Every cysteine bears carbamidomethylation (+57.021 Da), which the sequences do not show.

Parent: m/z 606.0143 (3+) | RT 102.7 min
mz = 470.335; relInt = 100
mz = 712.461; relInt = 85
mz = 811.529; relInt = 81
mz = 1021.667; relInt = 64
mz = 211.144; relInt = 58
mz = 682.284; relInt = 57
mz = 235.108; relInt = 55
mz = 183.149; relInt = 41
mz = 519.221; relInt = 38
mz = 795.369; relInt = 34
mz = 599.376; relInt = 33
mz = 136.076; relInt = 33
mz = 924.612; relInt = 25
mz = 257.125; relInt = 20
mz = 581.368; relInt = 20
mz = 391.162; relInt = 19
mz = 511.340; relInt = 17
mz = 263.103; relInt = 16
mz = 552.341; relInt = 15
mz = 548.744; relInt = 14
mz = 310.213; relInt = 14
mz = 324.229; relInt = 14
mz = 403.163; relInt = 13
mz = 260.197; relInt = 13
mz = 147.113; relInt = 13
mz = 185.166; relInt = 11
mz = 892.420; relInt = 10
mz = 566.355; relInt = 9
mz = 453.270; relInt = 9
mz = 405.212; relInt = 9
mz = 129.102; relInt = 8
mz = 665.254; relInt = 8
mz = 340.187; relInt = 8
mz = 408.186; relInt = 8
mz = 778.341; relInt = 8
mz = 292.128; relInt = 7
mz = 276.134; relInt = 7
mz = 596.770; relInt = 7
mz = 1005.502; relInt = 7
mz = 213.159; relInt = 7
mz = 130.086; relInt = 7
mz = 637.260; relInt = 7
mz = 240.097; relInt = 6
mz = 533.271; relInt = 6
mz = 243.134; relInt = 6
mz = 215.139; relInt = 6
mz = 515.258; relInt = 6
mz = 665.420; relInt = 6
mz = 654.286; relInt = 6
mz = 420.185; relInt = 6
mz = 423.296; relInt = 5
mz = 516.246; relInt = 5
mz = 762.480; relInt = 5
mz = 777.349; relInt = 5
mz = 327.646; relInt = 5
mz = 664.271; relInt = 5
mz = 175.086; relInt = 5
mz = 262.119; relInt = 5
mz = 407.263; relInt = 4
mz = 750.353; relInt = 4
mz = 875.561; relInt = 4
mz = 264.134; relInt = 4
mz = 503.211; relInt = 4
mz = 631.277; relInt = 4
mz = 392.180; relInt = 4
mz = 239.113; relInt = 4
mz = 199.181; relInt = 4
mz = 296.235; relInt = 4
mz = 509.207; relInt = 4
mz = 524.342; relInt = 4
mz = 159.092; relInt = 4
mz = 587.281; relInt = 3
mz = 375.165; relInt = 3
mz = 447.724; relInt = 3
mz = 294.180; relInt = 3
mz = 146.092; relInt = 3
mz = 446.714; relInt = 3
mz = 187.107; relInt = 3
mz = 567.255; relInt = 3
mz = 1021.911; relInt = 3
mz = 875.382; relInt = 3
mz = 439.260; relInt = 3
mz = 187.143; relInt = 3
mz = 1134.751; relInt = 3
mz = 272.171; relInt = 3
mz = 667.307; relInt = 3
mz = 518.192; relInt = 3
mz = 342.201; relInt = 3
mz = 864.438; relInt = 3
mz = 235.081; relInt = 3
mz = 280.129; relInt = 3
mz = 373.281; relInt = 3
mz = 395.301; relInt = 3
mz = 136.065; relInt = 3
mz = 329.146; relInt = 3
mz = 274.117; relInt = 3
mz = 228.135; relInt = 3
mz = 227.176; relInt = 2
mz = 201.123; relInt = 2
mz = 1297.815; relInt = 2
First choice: DFQQYLPLVIEPLIK
Probability correct: 0.99
Elemental formula: C88H138N18O23; Precursor mass error: +1.6 ppm; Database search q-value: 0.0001; Source protein: Ran-binding protein 6 (RANBP6, O60518); Taxon: Homo sapiens; Observed mass: 1815.021 Da
Assigned peaks: 129.10 (y1-H2O) | 130.09 (y1-NH3) | 136.08 (imm(Y)) | 147.11 (y1) | 183.15 (LP-CO internal) | 185.17 (LV-CO internal) | 187.14 (y3²⁺) | 199.18 (LI-CO internal) | 211.14 (LP internal) | 213.16 (LV internal) | 215.14 (IE-CO internal) | 227.18 (LI internal) | 235.11 (a2) | 243.13 (IE internal) | 257.13 (QQ internal) | 260.20 (y2) | 263.10 (b2) | 264.13 (QY-CO internal) | 276.13 (FQ internal) | 292.13 (QY internal) | 310.21 (PLV internal) | 324.23 (LPL internal) | 340.19 (IEP internal) | 342.20 (VIE internal) | 373.28 (y3) | 391.16 (b3) | 405.21 (QYL internal) | 420.19 (QQY internal) | 423.30 (LPLV internal) | 453.27 (IEPL internal) | 470.34 (y4) | 511.34 (y9²⁺) | 519.22 (b4) | 533.27 (QQYL internal) | 552.34 (PLVIE internal) | 567.26 (FQQY internal) | 581.37 (y5-H2O) | 599.38 (y5) | 654.29 (a5) | 664.27 (b5-H2O) | 665.25 (b5-NH3) | 682.28 (b5) | 712.46 (y6) | 778.34 (b6-NH3) | 795.37 (b6) | 811.53 (y7) | 892.42 (b7) | 924.61 (y8) | 1005.50 (b8) | 1021.67 (y9) | 1134.75 (y10) | 1297.82 (y11)

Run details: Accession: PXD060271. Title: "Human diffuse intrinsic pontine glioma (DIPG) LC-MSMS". Species: Homo sapiens. Experimental condition: material: cells; extract: anti-Flag immunoprecipitation. Protease used: trypsin. Instrument and fragmentation method: Q Exactive HF, HCD.